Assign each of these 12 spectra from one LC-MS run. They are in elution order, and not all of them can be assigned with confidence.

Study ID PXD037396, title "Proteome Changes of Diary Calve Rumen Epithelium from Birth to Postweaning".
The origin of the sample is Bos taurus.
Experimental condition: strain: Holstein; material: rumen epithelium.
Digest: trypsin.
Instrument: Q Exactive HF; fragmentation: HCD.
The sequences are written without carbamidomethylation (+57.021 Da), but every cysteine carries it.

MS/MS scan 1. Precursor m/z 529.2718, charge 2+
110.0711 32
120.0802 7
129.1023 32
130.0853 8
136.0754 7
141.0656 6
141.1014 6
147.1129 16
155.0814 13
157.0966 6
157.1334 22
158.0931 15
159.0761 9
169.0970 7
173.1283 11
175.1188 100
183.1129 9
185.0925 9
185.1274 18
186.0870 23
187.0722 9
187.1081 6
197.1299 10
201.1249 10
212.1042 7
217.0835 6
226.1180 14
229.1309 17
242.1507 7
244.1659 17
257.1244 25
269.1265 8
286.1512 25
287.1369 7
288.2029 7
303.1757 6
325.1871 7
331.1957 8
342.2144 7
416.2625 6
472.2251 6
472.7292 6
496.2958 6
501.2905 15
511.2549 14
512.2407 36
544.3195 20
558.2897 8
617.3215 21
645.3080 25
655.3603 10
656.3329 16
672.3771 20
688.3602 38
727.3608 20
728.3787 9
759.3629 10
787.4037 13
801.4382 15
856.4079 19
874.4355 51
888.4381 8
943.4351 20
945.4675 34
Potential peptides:
#1 LSEACAHLR with an M+1 precursor | 0.90
Share of listed intensity explained: 28%; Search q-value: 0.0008; Organism: Bos taurus
Assigned peaks: 110.0711 [imm(H)], 158.0931 [y1-NH3], 173.1283 [a2], 175.1188 [y1], 183.1129 [b2-H2O], 201.1249 [b2], 288.2029 [y2], 472.2251 [y8^2+], 472.7292 [y8^2+ 13C], 496.2958 [y4], 656.3329 [y5], 727.3608 [y6], 856.4079 [y7], 943.4351 [y8]

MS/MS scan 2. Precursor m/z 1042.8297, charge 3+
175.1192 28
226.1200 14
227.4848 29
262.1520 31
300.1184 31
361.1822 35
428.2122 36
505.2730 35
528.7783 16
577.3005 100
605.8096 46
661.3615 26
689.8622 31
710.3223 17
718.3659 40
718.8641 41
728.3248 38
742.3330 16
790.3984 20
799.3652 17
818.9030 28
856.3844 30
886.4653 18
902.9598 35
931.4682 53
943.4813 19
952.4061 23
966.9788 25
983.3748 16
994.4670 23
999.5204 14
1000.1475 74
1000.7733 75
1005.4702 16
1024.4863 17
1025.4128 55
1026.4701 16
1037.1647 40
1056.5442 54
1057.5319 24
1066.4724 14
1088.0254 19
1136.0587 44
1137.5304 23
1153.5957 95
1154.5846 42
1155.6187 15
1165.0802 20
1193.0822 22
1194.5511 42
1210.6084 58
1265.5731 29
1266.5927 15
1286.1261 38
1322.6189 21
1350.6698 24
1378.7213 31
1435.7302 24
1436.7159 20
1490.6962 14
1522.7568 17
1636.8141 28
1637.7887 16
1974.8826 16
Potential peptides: not identified

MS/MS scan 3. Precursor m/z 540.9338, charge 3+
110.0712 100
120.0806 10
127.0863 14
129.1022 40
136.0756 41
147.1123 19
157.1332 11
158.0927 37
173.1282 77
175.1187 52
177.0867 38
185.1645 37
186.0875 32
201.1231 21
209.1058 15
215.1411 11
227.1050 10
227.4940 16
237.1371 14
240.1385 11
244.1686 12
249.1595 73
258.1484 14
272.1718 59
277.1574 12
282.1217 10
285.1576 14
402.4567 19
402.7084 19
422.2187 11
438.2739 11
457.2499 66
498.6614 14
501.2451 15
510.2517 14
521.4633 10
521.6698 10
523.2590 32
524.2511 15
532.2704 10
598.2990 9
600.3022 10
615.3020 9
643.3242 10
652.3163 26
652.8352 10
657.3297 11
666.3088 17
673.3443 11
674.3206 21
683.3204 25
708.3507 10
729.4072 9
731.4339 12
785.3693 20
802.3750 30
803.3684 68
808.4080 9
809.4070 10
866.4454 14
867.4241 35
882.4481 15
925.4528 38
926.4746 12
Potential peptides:
#1 NAVHTYVQHGSHLSA | 0.45
#2 another sequence or form | 0.55
Assigned peaks: 110.0712 [imm(H)], 136.0756 [imm(Y)], 158.0927 [a2], 177.0867 [y2], 186.0875 [b2], 282.1217 [internal HGS], 285.1576 [b3], 422.2187 [b4], 501.2451 [internal VHTY], 523.2590 [b5], 600.3022 [y11^2+], 666.3088 [b12^2+], 708.3507 [y7]

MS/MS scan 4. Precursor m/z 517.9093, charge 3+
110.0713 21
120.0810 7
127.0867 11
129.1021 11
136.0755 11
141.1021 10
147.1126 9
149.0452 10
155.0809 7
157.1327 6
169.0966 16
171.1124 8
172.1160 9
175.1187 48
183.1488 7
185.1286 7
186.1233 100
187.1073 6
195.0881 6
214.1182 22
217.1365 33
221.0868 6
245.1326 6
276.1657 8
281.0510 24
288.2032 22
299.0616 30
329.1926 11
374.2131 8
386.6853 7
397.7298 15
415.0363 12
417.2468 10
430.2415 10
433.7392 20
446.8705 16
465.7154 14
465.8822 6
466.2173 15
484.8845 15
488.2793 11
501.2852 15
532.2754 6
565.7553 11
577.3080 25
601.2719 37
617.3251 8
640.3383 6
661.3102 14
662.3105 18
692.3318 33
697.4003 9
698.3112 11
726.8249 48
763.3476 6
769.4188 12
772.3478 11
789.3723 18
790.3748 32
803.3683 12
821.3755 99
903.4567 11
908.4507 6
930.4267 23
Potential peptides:
#1 VGGHAAEYGAEALER with a sodium ion in place of a proton (+21.982 Da); the site is not settled | 0.90
Assigned peaks: 110.0713 [imm(H)], 129.1021 [a2], 136.0755 [imm(Y)], 175.1187 [y1], 186.1233 [a3], 214.1182 [b3], 417.2468 [y3], 446.8705 [y12^3+], 465.8822 [y13^3+], 484.8845 [y14^3+], 488.2793 [y4], 565.7553 [y10^2+], 601.2719 [y11^2+], 617.3251 [y5], 698.3112 [y13^2+], 726.8249 [y14^2+], 908.4507 [y8]

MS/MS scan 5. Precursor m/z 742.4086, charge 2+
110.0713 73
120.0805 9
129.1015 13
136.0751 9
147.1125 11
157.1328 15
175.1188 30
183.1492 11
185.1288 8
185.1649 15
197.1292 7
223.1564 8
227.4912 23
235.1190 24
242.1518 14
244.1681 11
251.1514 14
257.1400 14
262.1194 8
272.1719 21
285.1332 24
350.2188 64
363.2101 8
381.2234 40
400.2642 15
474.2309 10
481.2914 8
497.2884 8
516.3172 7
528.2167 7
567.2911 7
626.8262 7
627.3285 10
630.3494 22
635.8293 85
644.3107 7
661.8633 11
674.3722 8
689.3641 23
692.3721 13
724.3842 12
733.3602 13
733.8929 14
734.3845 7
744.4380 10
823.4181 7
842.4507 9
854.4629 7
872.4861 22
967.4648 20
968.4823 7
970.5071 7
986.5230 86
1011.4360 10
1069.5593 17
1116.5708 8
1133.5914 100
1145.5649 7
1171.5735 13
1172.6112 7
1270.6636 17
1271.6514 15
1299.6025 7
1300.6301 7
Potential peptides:
#1 VLHFNEITEKPR with an M+1 precursor | 0.99
Share of listed intensity explained: 60%; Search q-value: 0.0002
Assigned peaks: 110.0713 [imm(H)], 120.0805 [imm(F)], 175.1188 [y1], 185.1649 [a2], 223.1564 [internal LH-CO], 251.1514 [internal LH], 257.1400 [internal HF-CO], 262.1194 [internal FN], 272.1719 [y2], 285.1332 [internal HF], 350.2188 [b3], 400.2642 [y3], 497.2884 [b4], 528.2167 [internal HFNE], 567.2911 [y9^2+], 626.8262 [y10-H2O^2+], 627.3285 [y10-NH3^2+], 630.3494 [y5], 635.8293 [y10^2+], 692.3721 [y11^2+], 854.4629 [y7-H2O], 872.4861 [y7], 986.5230 [y8], 1116.5708 [y9-NH3], 1133.5914 [y9], 1270.6636 [y10]

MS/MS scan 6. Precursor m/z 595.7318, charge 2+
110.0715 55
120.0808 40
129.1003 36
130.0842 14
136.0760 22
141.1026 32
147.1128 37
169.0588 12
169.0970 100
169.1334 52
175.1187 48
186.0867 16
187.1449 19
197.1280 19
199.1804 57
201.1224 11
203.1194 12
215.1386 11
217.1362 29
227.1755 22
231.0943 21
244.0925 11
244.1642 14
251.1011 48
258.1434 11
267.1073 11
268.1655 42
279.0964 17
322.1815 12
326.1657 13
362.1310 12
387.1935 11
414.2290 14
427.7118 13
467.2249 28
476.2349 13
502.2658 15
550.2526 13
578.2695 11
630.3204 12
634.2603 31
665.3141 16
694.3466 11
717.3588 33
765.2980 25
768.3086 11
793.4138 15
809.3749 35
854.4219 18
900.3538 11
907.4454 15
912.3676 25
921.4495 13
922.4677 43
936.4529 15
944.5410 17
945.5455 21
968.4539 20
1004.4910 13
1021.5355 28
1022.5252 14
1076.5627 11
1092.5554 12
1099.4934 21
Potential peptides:
#1 DYFMSCPN(+0.98)R | 0.75
#2 another sequence or form | 0.25
Assigned peaks: 120.0808 [imm(F)], 136.0760 [imm(Y)], 175.1187 [y1], 251.1011 [a2], 279.0964 [b2], 387.1935 [y3], 634.2603 [y5], 765.2980 [y6], 912.3676 [y7]

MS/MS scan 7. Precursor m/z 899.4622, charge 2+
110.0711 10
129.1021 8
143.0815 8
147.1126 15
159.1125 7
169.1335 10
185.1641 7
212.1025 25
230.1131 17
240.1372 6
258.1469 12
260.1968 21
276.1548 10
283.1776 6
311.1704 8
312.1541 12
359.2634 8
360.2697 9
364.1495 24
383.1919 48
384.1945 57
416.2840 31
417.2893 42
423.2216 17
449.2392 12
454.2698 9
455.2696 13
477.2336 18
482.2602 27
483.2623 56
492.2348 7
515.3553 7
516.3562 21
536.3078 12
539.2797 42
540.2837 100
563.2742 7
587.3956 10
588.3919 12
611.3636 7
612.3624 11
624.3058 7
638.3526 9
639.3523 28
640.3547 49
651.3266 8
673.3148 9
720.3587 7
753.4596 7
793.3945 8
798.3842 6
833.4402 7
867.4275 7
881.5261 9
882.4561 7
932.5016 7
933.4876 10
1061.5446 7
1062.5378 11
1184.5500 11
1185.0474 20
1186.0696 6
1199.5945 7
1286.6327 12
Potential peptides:
#1 LVEGLSHEVIVSAACGR with an M+1 precursor | 0.55
#2 another sequence or form | 0.45
Assigned peaks: 110.0711 [imm(H)], 185.1641 [a2], 720.3587 [y7], 833.4402 [y8], 932.5016 [y9], 1061.5446 [y10]

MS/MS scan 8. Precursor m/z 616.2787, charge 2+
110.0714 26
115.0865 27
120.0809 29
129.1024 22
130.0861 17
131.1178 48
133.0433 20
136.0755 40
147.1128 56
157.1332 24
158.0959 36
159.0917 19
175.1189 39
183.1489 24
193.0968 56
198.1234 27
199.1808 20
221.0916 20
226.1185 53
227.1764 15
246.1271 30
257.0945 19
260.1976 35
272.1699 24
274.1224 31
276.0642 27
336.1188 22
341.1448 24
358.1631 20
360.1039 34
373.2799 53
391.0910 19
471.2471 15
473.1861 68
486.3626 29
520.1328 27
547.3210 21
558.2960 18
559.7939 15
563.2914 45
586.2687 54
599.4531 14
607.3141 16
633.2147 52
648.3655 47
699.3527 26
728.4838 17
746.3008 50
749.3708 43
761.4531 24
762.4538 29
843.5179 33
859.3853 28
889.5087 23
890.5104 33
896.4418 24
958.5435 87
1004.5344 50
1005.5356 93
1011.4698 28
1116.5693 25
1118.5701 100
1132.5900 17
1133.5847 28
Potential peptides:
#1 GYDFWYQPR | 0.90
Share of listed intensity explained: 18%; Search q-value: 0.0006; Organism: Bos taurus; Peptide ends: one end was not made by the enzyme
Assigned peaks: 120.0809 [imm(F)], 136.0755 [imm(Y)], 159.0917 [imm(W)], 175.1189 [y1], 193.0968 [a2], 221.0916 [b2], 272.1699 [y2], 336.1188 [b3], 563.2914 [y4], 749.3708 [y5], 896.4418 [y6], 1011.4698 [y7]

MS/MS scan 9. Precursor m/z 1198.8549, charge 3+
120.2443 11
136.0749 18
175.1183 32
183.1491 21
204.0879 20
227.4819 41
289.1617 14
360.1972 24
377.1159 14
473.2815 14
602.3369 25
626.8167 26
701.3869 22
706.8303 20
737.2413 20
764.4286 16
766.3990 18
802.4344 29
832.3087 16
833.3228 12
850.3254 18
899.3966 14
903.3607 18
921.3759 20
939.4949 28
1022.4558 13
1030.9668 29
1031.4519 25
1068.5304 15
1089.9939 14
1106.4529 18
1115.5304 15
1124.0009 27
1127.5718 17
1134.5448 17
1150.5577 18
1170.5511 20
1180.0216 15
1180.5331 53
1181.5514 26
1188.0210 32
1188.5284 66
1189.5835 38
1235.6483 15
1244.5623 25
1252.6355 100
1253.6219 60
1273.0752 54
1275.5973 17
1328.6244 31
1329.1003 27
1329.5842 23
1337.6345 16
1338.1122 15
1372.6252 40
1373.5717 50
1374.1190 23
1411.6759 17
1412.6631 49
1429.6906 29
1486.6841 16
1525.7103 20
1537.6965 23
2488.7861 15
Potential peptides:
#1 SGTDCSELAQGLGAWSCSSNLCPSEHTVEINAR with an M+1 precursor | 0.95
Share of listed intensity explained: 49%; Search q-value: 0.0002; Organism: Bos taurus
Assigned peaks: 175.1183 [y1], 360.1972 [y3], 473.2815 [y4], 602.3369 [y5], 626.8167 [y11^2+], 701.3869 [y6], 706.8303 [y12^2+], 737.2413 [b7], 802.4344 [y7], 832.3087 [b8-H2O], 850.3254 [b8], 903.3607 [b9-H2O], 921.3759 [b9], 939.4949 [y8], 1022.4558 [y18-NH3^2+], 1030.9668 [y18^2+], 1068.5304 [y9], 1106.4529 [b11], 1124.0009 [y19^2+], 1188.0210 [y21^2+], 1188.5284 [y21^2+ 13C], 1244.5623 [y22^2+], 1252.6355 [y11], 1273.0752 [y23^2+], 1329.5842 [b14-H2O], 1372.6252 [y25^2+], 1412.6631 [y12]

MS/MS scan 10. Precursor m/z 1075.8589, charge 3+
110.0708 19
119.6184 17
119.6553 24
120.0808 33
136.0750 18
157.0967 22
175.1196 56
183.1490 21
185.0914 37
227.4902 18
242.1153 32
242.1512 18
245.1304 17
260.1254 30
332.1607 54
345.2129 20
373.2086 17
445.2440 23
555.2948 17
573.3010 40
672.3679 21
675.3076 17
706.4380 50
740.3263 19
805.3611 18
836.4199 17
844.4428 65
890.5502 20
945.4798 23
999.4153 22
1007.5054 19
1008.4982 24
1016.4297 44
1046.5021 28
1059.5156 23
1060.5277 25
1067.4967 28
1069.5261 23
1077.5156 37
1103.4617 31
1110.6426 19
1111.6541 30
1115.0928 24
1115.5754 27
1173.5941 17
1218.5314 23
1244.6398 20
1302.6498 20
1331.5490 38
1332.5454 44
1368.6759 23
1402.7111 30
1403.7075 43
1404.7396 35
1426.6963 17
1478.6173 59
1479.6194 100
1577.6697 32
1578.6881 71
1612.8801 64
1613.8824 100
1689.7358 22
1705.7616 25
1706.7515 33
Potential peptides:
#1 VMPHTEAQIVNTETGTLTELN(+0.98)TPGELCIR | 0.90
Share of listed intensity explained: 15%; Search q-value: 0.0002; Organism: Bos taurus
Assigned peaks: 110.0708 [imm(H)], 175.1196 [y1], 672.3679 [y5-H2O], 844.4428 [y7], 945.4798 [y8], 1007.5054 [b9], 1060.5277 [y9], 1173.5941 [y10], 1302.6498 [y11], 1403.7075 [y12]

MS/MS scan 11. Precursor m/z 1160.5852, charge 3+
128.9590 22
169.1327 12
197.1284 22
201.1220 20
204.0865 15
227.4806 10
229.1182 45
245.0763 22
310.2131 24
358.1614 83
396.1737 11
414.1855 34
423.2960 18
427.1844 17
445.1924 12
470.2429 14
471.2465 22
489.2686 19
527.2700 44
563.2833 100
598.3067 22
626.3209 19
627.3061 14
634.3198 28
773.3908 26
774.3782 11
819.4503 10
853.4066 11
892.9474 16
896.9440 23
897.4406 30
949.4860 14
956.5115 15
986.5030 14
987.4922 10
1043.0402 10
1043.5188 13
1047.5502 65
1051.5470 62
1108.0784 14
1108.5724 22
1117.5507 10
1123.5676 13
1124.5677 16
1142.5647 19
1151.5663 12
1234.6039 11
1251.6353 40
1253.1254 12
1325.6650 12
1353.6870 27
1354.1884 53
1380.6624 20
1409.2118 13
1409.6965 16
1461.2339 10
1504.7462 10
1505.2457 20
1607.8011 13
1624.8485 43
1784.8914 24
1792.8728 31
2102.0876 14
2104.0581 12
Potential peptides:
#1 LDELSSQGFGTELPLVGQQVEQHNVFHNEVK with an M+1 precursor | 0.99
Share of listed intensity explained: 52%; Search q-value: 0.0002; Organism: Bos taurus
Assigned peaks: 201.1220 [a2], 229.1182 [b2], 310.2131 [internal PLV], 358.1614 [b3], 423.2960 [internal LPLV], 445.1924 [internal DELS], 471.2465 [b4], 489.2686 [y4], 626.3209 [y5], 627.3061 [b6-H2O], 773.3908 [y6], 896.9440 [y15^2+], 897.4406 [y15^2+ 13C], 986.5030 [y8], 1043.0402 [y18-NH3^2+], 1051.5470 [y18^2+], 1108.0784 [y19^2+], 1108.5724 [y19^2+ 13C], 1123.5676 [y9], 1124.5677 [y9 13C], 1234.6039 [y10-NH3], 1251.6353 [y10], 1353.6870 [b25^2+], 1354.1884 [b25^2+ 13C], 1380.6624 [y11], 1409.2118 [y25-NH3^2+], 1461.2339 [y26^2+], 1504.7462 [y27^2+], 1505.2457 [y27^2+ 13C], 1607.8011 [y13], 1792.8728 [y15], 2102.0876 [y18]

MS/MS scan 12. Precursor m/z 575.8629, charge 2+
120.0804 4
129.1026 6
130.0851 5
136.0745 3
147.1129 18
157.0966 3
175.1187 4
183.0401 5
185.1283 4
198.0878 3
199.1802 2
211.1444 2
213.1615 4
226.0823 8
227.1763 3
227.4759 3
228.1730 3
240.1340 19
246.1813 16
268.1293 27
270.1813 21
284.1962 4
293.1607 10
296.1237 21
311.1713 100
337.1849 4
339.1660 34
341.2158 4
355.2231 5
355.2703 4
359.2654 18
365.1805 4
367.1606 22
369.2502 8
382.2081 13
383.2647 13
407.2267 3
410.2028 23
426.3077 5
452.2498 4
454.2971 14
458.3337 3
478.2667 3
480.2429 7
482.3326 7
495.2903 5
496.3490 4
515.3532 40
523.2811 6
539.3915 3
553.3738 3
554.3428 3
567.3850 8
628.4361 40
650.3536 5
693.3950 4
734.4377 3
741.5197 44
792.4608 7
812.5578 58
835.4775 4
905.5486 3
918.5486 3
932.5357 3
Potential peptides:
#1 AD(-18.01)GLALIGVLVK | 0.85
#2 another sequence or form | 0.15
Share of listed intensity explained: 72%; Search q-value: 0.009
Assigned peaks: 129.1026 [y1-H2O], 130.0851 [y1-NH3], 147.1129 [y1], 157.0966 [internal GV], 185.1283 [internal LA], 198.0878 [a3], 199.1802 [internal LI-CO], 213.1615 [internal VL], 226.0823 [b3], 227.1763 [internal LI], 246.1813 [y2], 268.1293 [internal D(-18.01)GL], 270.1813 [internal IGV], 284.1962 [internal LIG], 311.1713 [a4], 339.1660 [b4], 359.2654 [y3], 369.2502 [internal GVLV], 382.2081 [a5], 383.2647 [internal LIGV], 410.2028 [b5], 458.3337 [y4], 515.3532 [y5], 628.4361 [y6], 693.3950 [b8], 741.5197 [y7], 792.4608 [b9], 812.5578 [y8], 905.5486 [b10]